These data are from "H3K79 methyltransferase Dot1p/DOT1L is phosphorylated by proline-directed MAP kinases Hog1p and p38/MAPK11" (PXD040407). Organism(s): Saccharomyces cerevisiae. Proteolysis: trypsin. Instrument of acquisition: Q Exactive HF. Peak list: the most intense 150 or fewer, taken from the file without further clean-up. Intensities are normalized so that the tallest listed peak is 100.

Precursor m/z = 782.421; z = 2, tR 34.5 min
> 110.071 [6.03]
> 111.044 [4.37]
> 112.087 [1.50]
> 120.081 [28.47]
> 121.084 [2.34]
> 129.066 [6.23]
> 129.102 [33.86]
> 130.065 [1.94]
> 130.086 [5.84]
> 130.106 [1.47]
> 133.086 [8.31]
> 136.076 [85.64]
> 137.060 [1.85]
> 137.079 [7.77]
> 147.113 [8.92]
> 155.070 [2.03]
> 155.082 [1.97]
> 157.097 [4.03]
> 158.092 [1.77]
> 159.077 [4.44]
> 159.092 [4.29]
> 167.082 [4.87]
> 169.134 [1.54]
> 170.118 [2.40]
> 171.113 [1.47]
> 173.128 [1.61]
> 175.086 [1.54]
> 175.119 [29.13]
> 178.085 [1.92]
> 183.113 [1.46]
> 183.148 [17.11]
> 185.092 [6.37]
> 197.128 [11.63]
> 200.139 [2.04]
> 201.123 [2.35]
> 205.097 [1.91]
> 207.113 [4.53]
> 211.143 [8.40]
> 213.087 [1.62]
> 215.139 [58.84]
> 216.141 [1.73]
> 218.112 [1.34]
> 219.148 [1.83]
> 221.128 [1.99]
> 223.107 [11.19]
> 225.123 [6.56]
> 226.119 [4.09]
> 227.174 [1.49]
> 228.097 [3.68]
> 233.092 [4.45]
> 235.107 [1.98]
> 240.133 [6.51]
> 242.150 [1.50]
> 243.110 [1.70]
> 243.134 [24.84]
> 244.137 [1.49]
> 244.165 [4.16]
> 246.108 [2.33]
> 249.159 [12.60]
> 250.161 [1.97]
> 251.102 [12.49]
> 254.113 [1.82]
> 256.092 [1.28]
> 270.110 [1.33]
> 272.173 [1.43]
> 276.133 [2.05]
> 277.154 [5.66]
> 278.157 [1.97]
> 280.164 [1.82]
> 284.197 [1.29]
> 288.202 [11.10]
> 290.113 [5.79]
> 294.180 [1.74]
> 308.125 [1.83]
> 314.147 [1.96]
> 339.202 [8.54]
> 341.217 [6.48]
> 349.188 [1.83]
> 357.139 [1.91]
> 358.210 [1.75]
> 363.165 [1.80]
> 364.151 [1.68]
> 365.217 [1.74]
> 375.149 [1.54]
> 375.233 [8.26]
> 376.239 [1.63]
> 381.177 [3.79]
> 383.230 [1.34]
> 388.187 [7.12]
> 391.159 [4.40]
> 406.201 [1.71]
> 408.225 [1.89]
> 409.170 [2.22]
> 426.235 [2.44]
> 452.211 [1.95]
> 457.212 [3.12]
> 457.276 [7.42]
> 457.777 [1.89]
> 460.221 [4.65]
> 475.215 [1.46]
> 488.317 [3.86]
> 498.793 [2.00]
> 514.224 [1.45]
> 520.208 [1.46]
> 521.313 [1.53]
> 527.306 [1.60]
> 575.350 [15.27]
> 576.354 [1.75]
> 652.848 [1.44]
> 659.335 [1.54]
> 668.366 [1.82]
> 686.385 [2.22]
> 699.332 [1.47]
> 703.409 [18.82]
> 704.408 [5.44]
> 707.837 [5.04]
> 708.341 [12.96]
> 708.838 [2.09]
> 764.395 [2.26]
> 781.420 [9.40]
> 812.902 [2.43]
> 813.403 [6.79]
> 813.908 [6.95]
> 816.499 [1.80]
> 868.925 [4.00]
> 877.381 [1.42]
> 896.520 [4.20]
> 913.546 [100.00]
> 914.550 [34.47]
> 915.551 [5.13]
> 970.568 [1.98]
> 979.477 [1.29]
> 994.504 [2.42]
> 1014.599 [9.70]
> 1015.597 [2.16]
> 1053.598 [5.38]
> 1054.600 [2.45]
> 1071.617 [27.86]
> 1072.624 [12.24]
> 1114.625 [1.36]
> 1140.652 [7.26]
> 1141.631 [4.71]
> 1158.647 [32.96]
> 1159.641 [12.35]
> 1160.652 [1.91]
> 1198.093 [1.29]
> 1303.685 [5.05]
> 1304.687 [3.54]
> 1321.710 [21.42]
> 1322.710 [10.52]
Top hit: EIYSGTPIQSISLR
Assignment confidence: 99%
Elemental formula: C69H114N18O23 | Calculated mass: 1562.8304 Da | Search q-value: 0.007 | Taxon: Saccharomyces cerevisiae | Observed mass: 1562.827 Da | Cleavage: one end was not made by the enzyme | Order not shown by the fragments: E1-I2
Peak labels:
* 913.55 = y8
* 136.08 = imm(Y)
* 215.14 = a2
* 914.55 = y8 13C
* 1158.65 = y11
* 175.12 = y1
* 1071.62 = y10
* 243.13 = b2
* 1321.71 = y12
* 703.41 = y6
* 183.15 = internal PI-CO
* 575.35 = y5
* 249.16 = internal IY-CO
* 251.10 = internal YS
* 1159.64 = y11 13C
* 1072.62 = y10 13C
* 223.11 = internal YS-CO
* 288.20 = y2
* 1322.71 = y12 13C
* 1014.60 = y9
* 339.20 = internal PIQ
* 211.14 = internal PI
* 375.23 = y3
* 137.08 = imm(Y) 13C
* 457.28 = y8^2+
* 388.19 = b3-H2O
* 225.12 = b2-H2O
* 290.11 = internal YSG-H2O
* 277.15 = internal IY
* 704.41 = y6 13C
* 1053.60 = y10-H2O
* 915.55 = y8 13C2
* 1303.69 = y12-H2O
* 1141.63 = y11-NH3
* 233.09 = internal YS-H2O
* 159.08 = internal GT
* 896.52 = y8-NH3
* 488.32 = y4
* 228.10 = internal SGT-H2O
* 1304.69 = y12-H2O 13C
* 1054.60 = y10-H2O 13C
* 426.24 = internal PIQS
* 201.12 = internal SI
* 246.11 = internal SGT
* 409.17 = internal YSGT
* 686.39 = y6-NH3
* 1015.60 = y9 13C
* 498.79 = y9-H2O^2+
* 278.16 = internal IY 13C
* 250.16 = internal IY-CO 13C
* 1160.65 = y11 13C2
* 457.78 = y8^2+ 13C
* 308.13 = internal YSG
* 816.50 = y7
* 158.09 = y1-NH3
* 576.35 = y5 13C
* 358.21 = y3-NH3
* 216.14 = a2 13C
* 406.20 = b3
* 376.24 = y3 13C
* 173.13 = internal SI-CO
* 527.31 = y10-H2O^2+
* 242.15 = internal IQ
* 112.09 = imm(R-NH3)
* 244.14 = b2 13C
* 475.22 = b4-H2O
* 183.11 = internal SI-H2O
* 652.85 = y12-NH3^2+